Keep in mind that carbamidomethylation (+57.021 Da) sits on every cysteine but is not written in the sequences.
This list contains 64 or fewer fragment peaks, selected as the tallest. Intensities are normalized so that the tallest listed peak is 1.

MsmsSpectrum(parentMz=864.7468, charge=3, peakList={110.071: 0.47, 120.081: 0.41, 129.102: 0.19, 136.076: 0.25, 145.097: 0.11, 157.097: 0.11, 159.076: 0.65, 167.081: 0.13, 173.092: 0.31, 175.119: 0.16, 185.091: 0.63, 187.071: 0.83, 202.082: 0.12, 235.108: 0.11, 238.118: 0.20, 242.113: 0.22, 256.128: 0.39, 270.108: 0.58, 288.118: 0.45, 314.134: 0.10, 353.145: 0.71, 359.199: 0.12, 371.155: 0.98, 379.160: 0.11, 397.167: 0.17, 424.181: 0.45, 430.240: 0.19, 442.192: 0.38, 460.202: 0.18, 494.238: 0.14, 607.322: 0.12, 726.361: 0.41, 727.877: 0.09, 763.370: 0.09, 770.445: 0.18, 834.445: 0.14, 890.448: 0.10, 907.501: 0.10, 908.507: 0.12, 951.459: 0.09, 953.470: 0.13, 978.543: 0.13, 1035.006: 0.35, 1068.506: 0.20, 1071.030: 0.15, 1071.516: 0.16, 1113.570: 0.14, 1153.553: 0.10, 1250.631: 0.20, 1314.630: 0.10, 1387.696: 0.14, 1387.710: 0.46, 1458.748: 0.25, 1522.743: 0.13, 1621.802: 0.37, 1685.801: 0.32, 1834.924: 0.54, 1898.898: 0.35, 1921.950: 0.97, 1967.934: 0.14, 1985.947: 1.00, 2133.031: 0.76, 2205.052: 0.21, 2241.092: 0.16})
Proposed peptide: DATTAFSGGVYAHSNAAHNLLATM[Oxidation]R
Probability correct: 99%
Mods: oxidation on M24 | Formula: C110H170N34O37S | Precursor error: -0.0 ppm | Intensity explained: 61% | Bonds covered: 12 of 24 | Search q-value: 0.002 | Neutral mass: 2591.219 Da | Residues the ladder does not order: D1-A2, T4-A5, F6-S7, G8-V10, H13-N15, A16-H18, N19-L20, A22-M24
Fragment ions: 371.155 b4-H2O, 1921.950 y19-CH4SO, 187.071 b2, 2133.031 y20, 159.076 a2, 270.108 b3-H2O, 1834.924 y18-CH4SO, 110.071 imm. H, 1387.710 y13-CH4SO, 288.118 b3, 726.361 y13²⁺, 120.081 imm. F, 442.192 b5-H2O, 1898.898 y18, 1685.801 y15, 173.092 int(AT), 1458.748 y14-CH4SO, 136.076 imm. Y, 129.102 int(GV-CO), 430.240 y4-CH4SO, 770.445 y7-CH4SO, 460.202 b5, 175.119 y1, 494.238 y4, 834.445 y7, 1113.570 y10, 978.543 y9-CH4SO, 1522.743 y14, 607.322 y5, 202.082 int(SN), 145.097 int(AT-CO), 157.097 int(GV), 235.108 int(FS)

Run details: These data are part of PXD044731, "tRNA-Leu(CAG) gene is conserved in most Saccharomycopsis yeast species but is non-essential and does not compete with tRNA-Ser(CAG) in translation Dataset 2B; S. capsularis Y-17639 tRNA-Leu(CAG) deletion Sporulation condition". The sample was obtained from Saccharomycopsis capsularis. The study asks whether the conserved tRNA-Leu(CAG) gene in Saccharomycopsis yeasts, which translate CUG as serine, contributes to translation, particularly during sporulation. This dataset covers a tRNA-Leu(CAG) deletion strain of S. capsularis grown under sporulation conditions, analysed by shotgun proteomics to check how CUG codons are translated. Experimental condition: strain: NRRL Y-17639; genotype: tRNA-Leu(CAG) deletion; material: cells; treatment: sporulation condition; medium: YM agar; time: 24 days at 25 °C. Proteolysis was carried out with trypsin. Source instrument: Q Exactive. Charge deconvolution was applied to those fragments whose charge was readable.